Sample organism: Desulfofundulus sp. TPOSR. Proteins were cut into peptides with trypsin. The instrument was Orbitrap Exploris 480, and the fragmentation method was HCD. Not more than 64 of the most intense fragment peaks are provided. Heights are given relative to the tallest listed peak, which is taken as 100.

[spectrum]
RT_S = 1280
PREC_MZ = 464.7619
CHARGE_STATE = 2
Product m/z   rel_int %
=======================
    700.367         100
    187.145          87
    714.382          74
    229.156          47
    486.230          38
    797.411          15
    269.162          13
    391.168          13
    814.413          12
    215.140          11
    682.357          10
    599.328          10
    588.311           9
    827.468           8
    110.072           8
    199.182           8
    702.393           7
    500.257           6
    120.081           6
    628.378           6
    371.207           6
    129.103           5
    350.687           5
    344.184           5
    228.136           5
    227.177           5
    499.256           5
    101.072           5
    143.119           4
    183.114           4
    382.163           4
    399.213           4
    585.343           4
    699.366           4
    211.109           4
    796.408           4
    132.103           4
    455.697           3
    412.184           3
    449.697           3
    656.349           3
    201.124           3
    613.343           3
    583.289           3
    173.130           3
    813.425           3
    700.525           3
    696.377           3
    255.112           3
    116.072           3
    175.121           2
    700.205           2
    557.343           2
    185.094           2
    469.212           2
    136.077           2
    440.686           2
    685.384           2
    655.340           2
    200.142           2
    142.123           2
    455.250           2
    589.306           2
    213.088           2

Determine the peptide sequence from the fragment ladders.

The uncharged mass of the precursor at m/z 464.7619 (2+) is 927.509 Da.

y ladder (C-terminus first), start = water + proton (19.018):
y1 132.103: +113.085 = L/I
y2 229.156: +97.053 = P
y3 344.184: +115.028 = D
y(n) 714.382: +370.198 = a gap, not read here
y(n) 827.468: +113.086 = L/I
Whole peptide (MH+) minus the last y ion: 101.05 = T

b series, reading in from the N-terminus, initial value a proton (1.007):
b2 215.140: +214.133 = a gap that fits L/I + T (order open)
b(n) 585.343: +370.203 = a gap, not read here
b(n) 700.367: +115.024 = D
The last b ion falls 210.14 short of MH+ minus water, which corresponds to a gap that fits L/I + P (order open)

Result: TL(370.203 Da)DPL, incomplete where a mass is shown. Mass does not tell L from I, so L stands for either.

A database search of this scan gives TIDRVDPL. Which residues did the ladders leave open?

DRV accounts for the 370.203 gap (calc. 370.196).
Its calculated mass is 927.503 Da, and the precursor gives 927.509.

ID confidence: probable, 95%
Assignments:
mz,ion
132.103,y1
185.094,int(DP-CO)
187.145,a2
213.088,int(DP)
215.140,b2
229.156,y2
344.184,y3
350.687,b6 2+
371.207,int(DRV)
399.213,b7 2+
486.230,int(DRVD)
557.343,a5
585.343,b5
682.357,b6-H2O
696.377,y6-H2O
700.367,b6
714.382,y6
827.468,y7